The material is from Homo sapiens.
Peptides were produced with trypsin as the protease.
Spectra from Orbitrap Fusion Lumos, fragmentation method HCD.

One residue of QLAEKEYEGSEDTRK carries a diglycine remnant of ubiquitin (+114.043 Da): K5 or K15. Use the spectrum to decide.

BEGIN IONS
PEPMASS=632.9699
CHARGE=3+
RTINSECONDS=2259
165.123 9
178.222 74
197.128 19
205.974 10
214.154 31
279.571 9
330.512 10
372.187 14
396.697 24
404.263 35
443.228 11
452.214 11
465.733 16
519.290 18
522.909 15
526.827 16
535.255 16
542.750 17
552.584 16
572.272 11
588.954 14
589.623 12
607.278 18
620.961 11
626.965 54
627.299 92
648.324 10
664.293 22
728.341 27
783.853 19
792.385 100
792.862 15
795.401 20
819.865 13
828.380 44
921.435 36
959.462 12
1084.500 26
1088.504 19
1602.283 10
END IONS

The ion evidence from y(3) at 404.263, y(7) at 792.385 and y(8) at 921.435 matches a modified K5 and not a modification on K15. K5 bears the modification, and the peptide is QLAEK(+114.04)EYEGSEDTRK.

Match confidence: confident, 99%
Peaks accounted for:
y(3)	404.263
y(4)	519.290
y(7)	792.385
y(7)^2+	396.697
y(8)	921.435
y(9)	1084.500
y(9)^2+	542.750
y(11)^2+	728.341
y(12)^2+	792.862
y(13)^2+	828.380
y(8)-H2O^2+	452.214
y(12)-H2O^2+	783.853
y(13)-NH3^2+	819.865
b(6)-H2O	795.401
a(2)	214.154
precursor-H2O^3+	626.965
precursor-NH3^3+	627.299
internal EK(+114.04)	372.187
internal AEK(+114.04)	443.228
internal K(+114.04)EY	535.255
internal AEK(+114.04)E	572.272
internal EK(+114.04)EY	664.293